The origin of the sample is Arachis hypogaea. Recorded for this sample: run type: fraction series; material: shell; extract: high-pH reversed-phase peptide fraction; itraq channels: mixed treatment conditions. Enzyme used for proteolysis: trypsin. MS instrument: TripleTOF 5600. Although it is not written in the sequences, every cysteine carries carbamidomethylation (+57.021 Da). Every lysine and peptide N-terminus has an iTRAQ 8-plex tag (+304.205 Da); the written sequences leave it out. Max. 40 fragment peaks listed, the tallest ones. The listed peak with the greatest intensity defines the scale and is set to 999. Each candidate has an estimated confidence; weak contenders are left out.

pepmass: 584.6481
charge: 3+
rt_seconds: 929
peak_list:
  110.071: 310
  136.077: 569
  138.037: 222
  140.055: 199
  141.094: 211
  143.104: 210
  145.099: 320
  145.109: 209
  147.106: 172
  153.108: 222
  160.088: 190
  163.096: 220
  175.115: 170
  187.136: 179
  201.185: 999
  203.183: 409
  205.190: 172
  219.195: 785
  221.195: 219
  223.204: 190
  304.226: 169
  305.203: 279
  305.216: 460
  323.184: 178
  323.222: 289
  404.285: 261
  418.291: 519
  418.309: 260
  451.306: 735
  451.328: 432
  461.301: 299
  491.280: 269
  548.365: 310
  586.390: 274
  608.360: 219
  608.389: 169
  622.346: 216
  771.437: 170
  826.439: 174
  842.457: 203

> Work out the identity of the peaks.
y2 +PK: 548.37
y6++: 491.28
b1 +V: 404.29
b2 +G: 461.30
b3 +F: 608.36
b4 +Y: 771.44
b5 +A: 842.46
Y immonium: 136.08

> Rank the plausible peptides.
#1 VGFYATTCPK, 99%

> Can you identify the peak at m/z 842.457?
The peak at m/z 842.457 belongs to b5, i.e. the first 5 residues (VGFYA), charge 1+.

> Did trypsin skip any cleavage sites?
No.

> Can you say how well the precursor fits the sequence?
By calculation the m/z is 584.6585, which means an error of -17.8 ppm.

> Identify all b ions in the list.
b1, b2, b3, b4 and b5.